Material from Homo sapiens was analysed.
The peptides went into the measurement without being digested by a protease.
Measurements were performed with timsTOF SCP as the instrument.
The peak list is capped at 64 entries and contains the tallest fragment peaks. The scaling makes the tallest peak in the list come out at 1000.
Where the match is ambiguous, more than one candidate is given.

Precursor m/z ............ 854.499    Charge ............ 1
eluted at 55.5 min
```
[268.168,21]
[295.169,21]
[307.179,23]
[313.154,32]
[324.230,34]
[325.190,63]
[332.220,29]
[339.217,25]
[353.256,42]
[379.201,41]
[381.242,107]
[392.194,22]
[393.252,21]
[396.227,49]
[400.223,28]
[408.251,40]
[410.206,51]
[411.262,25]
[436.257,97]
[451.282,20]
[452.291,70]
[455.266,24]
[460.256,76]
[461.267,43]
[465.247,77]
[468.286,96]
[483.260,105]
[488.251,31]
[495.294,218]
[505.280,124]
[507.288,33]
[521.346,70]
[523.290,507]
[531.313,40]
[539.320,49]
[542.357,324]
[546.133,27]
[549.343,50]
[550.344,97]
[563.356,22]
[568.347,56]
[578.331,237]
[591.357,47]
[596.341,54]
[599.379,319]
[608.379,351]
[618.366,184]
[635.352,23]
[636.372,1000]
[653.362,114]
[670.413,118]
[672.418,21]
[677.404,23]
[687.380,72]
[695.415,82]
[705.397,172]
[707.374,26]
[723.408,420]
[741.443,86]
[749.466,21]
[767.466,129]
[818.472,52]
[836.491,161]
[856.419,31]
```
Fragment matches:
332.22: y(3)+ +LSI
542.36: y(5)+ +PI
599.38: y(6)+ +G
670.41: y(7)+ +A
767.47: y(8)+ +P
313.15: b(4)+
410.21: b(5)+ +P
523.29: b(6)+ +I
636.37: b(7)+ +L
723.41: b(8)+ +S
749.47: y(8)-H2O+
392.19: b(5)-H2O+
505.28: b(6)-H2O+
618.37: b(7)-H2O+
705.40: b(8)-H2O+
495.29: a(6)+
608.38: a(7)+
695.42: a(8)+
836.49: precursor-H2O+
268.17: internal GPI
324.23: internal PIL
411.26: internal PILS
436.26: internal PAGPI
549.34: internal PAGPIL
ID: SPAGPILSI
ID confidence: near certain, 99%
Elemental formula: C39H67N9O12 | Backbone bonds with an ion: 8 of 8 | Precursor neutral mass: 853.492 Da | Order not fixed by the main ion series: none